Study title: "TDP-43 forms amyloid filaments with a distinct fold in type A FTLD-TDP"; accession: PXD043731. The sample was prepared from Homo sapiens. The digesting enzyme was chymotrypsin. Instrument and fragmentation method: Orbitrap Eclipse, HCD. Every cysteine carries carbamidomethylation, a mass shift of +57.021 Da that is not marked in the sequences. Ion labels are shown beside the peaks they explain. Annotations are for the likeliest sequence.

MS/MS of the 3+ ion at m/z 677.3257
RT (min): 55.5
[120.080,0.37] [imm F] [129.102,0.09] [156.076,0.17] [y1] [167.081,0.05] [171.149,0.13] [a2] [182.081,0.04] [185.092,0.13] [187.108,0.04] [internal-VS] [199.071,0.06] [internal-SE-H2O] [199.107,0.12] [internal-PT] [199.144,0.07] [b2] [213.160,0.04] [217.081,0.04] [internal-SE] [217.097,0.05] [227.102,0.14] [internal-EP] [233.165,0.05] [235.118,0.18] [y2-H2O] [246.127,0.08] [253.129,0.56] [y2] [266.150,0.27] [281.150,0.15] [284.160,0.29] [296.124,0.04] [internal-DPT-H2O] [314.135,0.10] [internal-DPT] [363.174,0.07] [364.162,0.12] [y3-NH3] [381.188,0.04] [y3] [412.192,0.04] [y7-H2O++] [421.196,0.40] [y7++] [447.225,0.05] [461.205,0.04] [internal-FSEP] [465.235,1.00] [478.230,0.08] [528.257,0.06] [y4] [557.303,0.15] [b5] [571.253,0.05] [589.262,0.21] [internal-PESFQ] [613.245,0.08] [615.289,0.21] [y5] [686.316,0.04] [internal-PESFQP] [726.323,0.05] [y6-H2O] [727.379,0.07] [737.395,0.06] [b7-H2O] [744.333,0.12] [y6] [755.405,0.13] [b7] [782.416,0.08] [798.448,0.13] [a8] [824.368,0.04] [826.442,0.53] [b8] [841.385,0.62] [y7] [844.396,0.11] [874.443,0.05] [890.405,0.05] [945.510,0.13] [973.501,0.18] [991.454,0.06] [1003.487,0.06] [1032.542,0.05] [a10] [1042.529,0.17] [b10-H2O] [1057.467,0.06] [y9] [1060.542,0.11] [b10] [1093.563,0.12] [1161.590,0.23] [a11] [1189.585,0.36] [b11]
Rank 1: VVSRDPTAFSEPESFQPH
Conf.: 0.99
Other possibilities: -
PTMs: none
Chemical formula: C90H132N24O30
Monoisotopic mass: 2028.9541 Da
Precursor error: +0.6 ppm
Share of listed intensity explained: 63%
Backbone bonds with an ion: 13 of 17
Protein's organism: Homo sapiens
Peptide ends: one end was not made by the enzyme
Order taken from the database: S3-D5, P6-T7